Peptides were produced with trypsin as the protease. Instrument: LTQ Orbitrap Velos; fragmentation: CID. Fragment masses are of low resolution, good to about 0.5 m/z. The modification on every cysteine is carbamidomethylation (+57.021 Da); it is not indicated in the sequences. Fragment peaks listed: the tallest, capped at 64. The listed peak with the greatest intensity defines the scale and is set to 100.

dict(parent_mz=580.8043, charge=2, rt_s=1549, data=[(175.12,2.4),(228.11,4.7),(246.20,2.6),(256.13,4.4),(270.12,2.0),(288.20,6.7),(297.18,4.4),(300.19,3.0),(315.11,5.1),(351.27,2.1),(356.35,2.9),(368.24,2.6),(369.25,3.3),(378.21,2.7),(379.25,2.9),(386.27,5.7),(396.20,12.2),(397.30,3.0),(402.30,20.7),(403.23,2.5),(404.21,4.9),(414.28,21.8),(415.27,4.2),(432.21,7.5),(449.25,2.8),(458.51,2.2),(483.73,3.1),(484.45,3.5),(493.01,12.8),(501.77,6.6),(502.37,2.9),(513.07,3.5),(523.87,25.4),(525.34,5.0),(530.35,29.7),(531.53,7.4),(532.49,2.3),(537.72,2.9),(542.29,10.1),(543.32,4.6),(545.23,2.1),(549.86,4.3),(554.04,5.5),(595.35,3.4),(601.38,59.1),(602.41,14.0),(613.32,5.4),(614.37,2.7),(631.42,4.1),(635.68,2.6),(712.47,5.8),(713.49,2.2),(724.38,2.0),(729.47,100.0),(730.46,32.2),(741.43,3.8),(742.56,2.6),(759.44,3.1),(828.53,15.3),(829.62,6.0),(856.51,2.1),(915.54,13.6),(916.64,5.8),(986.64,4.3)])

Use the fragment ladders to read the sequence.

The precursor at m/z 580.8043 with charge 2+ has a neutral mass of 1159.594 Da.

y fragments, read from the C-terminus, starting with one water and one proton (19.018):
y1 175.12: +156.10 = R
y2 288.20: +113.08 = L/I
y3 402.30: +114.10 = N
y4 530.35: +128.05 = K/Q
y5 601.38: +71.03 = A
y6 729.47: +128.09 = K/Q
y7 828.53: +99.06 = V
y8 915.54: +87.01 = S
From the last y ion to the whole peptide (MH+): 245.06 = possibly M + N

Reading from the N-terminal end, the b series starts at a proton (1.007):
b? 246.20: +245.19 = possibly M + N
b? 432.21: +186.01 = possibly W, or A + D, or E + G, or S + V
b? 631.42: +199.21 = possibly A + K/Q
b? 759.44: +128.02 = K/Q
b? 986.64: +227.20 = possibly A + R, or K/Q + V, or L/I + N
How far from the last b ion to MH+ minus water? 155.95 = R

These singly charged ions give only part of the sequence: [245.19]SV(K/Q)A(K/Q)NLR. Any L could be I.

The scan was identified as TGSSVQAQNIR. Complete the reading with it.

TGS accounts for the 245.19 gap (calc. 245.101).
Calculated mass 1159.595 Da; observed 1159.594 Da.

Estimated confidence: near certain, 99%
Fragment assignments: y1+ (175.12), y2+ (288.20), y3+ (402.30), y4+ (530.35), y5+ (601.38), y6+ (729.47), y7+ (828.53), y8+ (915.54), y9++ (501.77), b3+ (246.20), b5+ (432.21), b7+ (631.42), b8+ (759.44), b10+ (986.64), y2-H2O+ (270.12), y6-NH3+ (712.47), y9-H2O++ (493.01), b3-H2O+ (228.11), b4-H2O+ (315.11), b5-H2O+ (414.28), b6-H2O+ (542.29), b7-H2O+ (613.32), b8-H2O+ (741.43), b9-NH3+ (856.51), a5+ (404.21), y3+ isotope (403.23), b5-H2O+ isotope (415.27), y4+ isotope (531.53), y5+ isotope (602.41), y6-NH3+ isotope (713.49), y6+ isotope (730.46), y7+ isotope (829.62), y8+ isotope (916.64)